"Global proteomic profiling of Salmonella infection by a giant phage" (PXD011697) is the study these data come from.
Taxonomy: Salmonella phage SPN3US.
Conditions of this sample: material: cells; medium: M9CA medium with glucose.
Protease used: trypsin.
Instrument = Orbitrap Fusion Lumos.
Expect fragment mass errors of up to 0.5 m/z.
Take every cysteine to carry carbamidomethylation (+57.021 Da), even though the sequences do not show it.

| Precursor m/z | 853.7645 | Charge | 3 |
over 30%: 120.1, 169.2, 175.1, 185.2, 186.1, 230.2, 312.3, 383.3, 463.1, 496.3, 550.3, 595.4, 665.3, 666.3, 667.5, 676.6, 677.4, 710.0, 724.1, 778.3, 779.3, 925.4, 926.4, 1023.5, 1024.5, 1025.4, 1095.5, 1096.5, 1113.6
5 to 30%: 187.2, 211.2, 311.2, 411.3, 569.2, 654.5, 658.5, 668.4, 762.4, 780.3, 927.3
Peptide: TQETLEHALLNTIAVFIDSCQR 99%
Modifications: only the fixed ones; Calculated mass: 2558.2799 Da; Mass error: -3.2 ppm; Share of listed intensity explained: 52%; Backbone bonds with an ion: 12 of 21; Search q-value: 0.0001; Precursor neutral mass: 2558.272 Da; Order taken from the database: T1-Q2, E3-L9, N11-T12, C20-Q21
Annotated peaks: 925.4 -> y7, 665.3 -> y5, 667.5 -> b12-H2O++, 676.6 -> b12++, 1024.5 -> y8, 1095.5 -> y9, 778.3 -> y6, 550.3 -> y4, 230.2 -> b2, 1025.4 -> y8 M+1, 1023.5 -> b9, 120.1 -> imm. F, 666.3 -> y5 M+1, 175.1 -> y1, 463.1 -> y3, 411.3 -> b7-H2O++, 569.2 -> b10++